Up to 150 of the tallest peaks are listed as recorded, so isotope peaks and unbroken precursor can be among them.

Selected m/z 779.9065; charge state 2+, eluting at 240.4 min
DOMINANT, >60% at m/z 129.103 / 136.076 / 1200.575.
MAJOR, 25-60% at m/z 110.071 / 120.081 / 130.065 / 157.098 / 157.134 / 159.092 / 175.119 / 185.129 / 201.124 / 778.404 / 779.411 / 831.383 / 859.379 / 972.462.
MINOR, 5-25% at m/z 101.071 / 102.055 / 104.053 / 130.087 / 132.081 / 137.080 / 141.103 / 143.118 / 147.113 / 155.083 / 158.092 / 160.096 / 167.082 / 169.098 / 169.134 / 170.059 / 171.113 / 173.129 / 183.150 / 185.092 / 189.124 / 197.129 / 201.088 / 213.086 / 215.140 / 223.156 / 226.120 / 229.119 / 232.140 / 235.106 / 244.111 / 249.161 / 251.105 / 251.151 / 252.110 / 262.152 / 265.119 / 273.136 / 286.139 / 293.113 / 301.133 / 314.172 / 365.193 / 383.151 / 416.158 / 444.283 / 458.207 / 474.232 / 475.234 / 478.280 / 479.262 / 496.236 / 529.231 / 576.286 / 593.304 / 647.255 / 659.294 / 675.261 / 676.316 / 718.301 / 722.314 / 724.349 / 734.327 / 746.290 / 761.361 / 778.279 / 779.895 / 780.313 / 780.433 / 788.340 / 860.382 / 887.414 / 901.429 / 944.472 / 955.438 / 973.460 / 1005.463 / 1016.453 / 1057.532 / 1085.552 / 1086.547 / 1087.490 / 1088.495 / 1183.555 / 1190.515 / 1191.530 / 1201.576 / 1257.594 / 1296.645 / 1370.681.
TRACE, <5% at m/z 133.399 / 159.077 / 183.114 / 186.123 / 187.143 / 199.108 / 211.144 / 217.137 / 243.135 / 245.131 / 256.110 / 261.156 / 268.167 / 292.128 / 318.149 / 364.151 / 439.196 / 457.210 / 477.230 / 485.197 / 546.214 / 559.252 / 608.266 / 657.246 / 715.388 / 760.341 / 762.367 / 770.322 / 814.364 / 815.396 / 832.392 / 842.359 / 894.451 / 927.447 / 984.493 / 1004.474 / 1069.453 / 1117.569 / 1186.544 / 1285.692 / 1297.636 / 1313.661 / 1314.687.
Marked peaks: 136.076: Imm-Y | 1200.575: b10 | 859.379: b7 | 185.129: b2 | 110.071: Imm-H | 972.462: b8 | 157.134: a2 | 831.383: a7 | 314.172: b3 | 189.124: y2 | 1085.552: b9 | 286.139: internal DIG | 1370.681: b12 | 1201.576: b10 M+1 | 102.055: Imm-E | 944.472: a8 | 171.113: y2-H2O | 479.262: internal HLID | 383.151: internal MNH | 104.053: Imm-M | 137.080: Imm-Y M+1 | 496.236: internal MNHL | 1183.555: b10-NH3 | 365.193: internal NHL | 722.314: b6 | 860.382: b7 M+1 | 973.460: b8 M+1 | 478.280: internal NHLI | 1086.547: b9 M+1 | 955.438: b8-NH3 | 832.392: a7 M+1 | 364.151: internal AEY | 546.214: internal YMNH | 842.359: b7-NH3 | 1313.661: b11 | 477.230: b4
ID: IAEYMNHLIDIGVA (confidence 0.99)
Chemical formula: C70H111N17O21S; Calculated mass: 1557.7861 Da; Precursor mass error: +7.9 ppm; Matched intensity: 37%; Bond coverage: 10 of 13; Order not shown by the fragments: I1-A2, M5-N6, V13-A14

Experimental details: Fecal samples from existing datasets; LC-MS/MS data-dependent label-free acquisition on Orbitrap instruments, no subcellular or offline peptide fractionation; preparation per original studies. The sample: organism: human gut metagenome; material: feces; clinical group: healthy. Peptides were generated by digestion with trypsin. The instrument in this experiment was orbitrap; ions were fragmented by HCD.